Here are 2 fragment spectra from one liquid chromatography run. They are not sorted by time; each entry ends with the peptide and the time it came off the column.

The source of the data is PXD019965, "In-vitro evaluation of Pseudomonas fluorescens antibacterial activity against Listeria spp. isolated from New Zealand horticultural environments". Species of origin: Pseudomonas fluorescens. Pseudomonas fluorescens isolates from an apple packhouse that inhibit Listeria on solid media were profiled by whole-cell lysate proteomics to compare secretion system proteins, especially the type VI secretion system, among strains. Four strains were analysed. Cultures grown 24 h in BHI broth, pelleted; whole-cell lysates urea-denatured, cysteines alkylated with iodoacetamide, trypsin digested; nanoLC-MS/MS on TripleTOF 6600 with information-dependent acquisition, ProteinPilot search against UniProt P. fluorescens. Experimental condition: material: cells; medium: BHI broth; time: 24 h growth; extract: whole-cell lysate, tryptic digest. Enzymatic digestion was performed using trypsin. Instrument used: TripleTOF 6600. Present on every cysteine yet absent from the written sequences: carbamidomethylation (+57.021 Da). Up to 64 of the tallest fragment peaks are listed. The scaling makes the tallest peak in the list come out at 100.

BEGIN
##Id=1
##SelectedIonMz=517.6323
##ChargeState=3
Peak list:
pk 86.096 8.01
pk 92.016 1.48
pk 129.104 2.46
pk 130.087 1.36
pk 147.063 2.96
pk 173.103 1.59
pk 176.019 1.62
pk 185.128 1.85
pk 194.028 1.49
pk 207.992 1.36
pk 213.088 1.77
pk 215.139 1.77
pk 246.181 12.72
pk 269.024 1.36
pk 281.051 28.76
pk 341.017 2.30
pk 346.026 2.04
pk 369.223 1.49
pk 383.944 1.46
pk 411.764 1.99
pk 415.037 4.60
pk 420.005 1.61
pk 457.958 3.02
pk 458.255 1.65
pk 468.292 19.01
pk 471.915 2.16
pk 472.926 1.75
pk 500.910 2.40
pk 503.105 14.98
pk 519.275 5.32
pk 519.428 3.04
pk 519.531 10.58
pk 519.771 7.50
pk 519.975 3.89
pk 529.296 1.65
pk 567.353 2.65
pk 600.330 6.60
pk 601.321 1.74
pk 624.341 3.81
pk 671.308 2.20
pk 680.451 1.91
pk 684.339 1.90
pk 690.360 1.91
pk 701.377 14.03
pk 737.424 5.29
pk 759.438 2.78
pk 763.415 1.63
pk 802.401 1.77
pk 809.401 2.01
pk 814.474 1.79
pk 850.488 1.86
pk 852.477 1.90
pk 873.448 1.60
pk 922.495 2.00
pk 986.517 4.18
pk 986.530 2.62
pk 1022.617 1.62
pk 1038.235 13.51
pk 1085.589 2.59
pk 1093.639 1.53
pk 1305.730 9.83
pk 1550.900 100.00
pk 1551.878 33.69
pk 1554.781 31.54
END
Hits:
1. (pyro)-QIRDKLLTAAPDVK (almost certain)
Fragment annotation:
y2 +VK 246.181
y4 +PD 458.255
y5 +A 529.296
y6 +A 600.330
y7 +T 701.377
y8 +L 814.474
b5 624.341
b6 +L 737.424
b6^2 369.223
b9 +LTA 1022.617
b10 +A 1093.639
b12 +PD 1305.730
y1-NH3 130.087
imm L/I 86.096
RT: 63.8 min

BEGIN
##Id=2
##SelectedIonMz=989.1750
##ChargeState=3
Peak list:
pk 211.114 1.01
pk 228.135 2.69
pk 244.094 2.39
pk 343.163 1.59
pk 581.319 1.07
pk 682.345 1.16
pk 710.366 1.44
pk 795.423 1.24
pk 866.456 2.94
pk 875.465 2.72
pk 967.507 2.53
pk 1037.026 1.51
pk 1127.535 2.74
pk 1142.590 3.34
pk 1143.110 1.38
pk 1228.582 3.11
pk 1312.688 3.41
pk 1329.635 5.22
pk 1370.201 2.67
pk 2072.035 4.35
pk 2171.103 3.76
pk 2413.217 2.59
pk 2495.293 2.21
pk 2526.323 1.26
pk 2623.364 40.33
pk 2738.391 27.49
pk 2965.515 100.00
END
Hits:
1. VQDPLEIVGLRDTTVTTCTGVEMFRK (almost certain)
Fragment annotation:
y4 581.319
y5 +E 710.366
y7 +GV 866.456
y8 +T 967.507
y9 +C 1127.535
y10 +T 1228.582
y11 +T 1329.635
y18 2072.035
y19 +V 2171.103
y20^2 +I 1142.590
y21 +E 2413.217
y22 +L 2526.323
y23 +P 2623.364
y24 +D 2738.391
b2 +VQ 228.135
b3 +D 343.163
b6 +PLE 682.345
b7 +I 795.423
parent 2965.515
internal QD 244.094
RT: 88.9 min